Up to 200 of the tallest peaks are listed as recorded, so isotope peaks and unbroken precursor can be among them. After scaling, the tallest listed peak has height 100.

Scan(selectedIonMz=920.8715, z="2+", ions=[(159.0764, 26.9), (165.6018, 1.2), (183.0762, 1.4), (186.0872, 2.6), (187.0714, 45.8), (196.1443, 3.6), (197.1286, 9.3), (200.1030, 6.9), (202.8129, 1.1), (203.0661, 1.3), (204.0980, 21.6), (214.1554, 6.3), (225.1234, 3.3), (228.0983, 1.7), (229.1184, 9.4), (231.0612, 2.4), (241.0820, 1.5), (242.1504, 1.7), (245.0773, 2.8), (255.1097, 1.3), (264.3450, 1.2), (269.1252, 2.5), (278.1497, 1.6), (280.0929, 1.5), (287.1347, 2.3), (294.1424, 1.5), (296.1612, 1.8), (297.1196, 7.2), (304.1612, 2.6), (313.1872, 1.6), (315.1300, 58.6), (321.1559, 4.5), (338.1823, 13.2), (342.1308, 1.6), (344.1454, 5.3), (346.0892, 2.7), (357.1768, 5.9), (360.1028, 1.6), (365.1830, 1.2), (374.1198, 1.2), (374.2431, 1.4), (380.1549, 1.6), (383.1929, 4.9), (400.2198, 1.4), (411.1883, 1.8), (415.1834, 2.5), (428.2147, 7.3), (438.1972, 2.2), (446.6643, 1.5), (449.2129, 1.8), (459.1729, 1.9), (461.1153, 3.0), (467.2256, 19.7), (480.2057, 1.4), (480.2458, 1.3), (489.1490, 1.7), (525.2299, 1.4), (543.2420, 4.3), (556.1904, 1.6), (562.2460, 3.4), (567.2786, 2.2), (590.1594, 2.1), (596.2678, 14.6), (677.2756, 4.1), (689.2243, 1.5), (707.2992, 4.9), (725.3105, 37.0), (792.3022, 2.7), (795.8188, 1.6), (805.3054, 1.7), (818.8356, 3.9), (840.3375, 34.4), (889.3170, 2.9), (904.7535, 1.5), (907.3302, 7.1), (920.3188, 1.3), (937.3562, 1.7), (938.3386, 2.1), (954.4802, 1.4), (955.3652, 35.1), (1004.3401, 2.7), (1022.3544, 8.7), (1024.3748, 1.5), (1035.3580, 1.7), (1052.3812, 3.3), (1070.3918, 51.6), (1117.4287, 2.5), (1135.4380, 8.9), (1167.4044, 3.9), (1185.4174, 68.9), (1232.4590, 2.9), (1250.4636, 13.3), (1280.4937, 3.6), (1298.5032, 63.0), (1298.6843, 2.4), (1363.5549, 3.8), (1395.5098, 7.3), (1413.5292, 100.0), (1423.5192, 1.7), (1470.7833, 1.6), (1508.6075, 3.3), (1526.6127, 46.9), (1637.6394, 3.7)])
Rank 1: DAQIDLDDDDEEERY
Confidence: 99%
Mods: none | Chemical formula: C74H109N19O36 | Precursor mass error: +0.1 ppm | Bonds covered: 12 of 14 | Species: Caenorhabditis elegans
Identified fragments: 1413.5292 y(11), 1185.4174 y(9), 1298.5032 y(10), 315.1300 b(3), 1070.3918 y(8), 1526.6127 y(12), 187.0714 b(2), 725.3105 y(5), 955.3652 y(7), 840.3375 y(6), 159.0764 a(2), 467.2256 y(3), 596.2678 y(4), 338.1823 y(2), 229.1184 int. ID, 428.2147 b(4), 1395.5098 y(11)-H2O, 297.1196 b(3)-H2O, 200.1030 int. AQ, 214.1554 int. QI-CO, 357.1768 int. QID, 344.1454 int. DLD, 707.2992 y(5)-H2O, 321.1559 y(2)-NH3, 543.2420 b(5), 1167.4044 y(9)-H2O, 818.8356 y(13)-H2O²⁺, 1637.6394 y(13)-NH3, 1280.4937 y(10)-H2O, 1052.3812 y(8)-H2O, 1508.6075 y(12)-H2O, 461.1153 int. DDDD, 245.0773 int. DE, 346.0892 int. DDD, 231.0612 int. DD, 287.1347 a(3), 938.3386 y(7)-NH3, 459.1729 int. DLDD, 449.2129 y(3)-H2O, 411.1883 b(4)-NH3, 937.3562 y(7)-H2O, 242.1504 int. QI, 489.1490 int. DDEE, 313.1872 int. AQI, 360.1028 int. DDE, 400.2198 a(4), 525.2299 b(5)-H2O, 203.0661 int. DD-CO, 374.1198 int. DEE

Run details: Material from Caenorhabditis elegans was analysed. Conditions of this sample: strain: syp-4::ha(ie29); gfp::cosa-1(meIs8); genotype: HA-tagged SYP-4, GFP-tagged COSA-1; material: meiotic nuclei from germline; time: young adult (48 hours after L1); medium: peptone-enriched nematode growth medium with E. coli OP50; treatment: bait: anti-HA antibody (SYP-4::HA); extract: anti-HA immunoprecipitation, in-gel digestion. enzyme=chymotrypsin.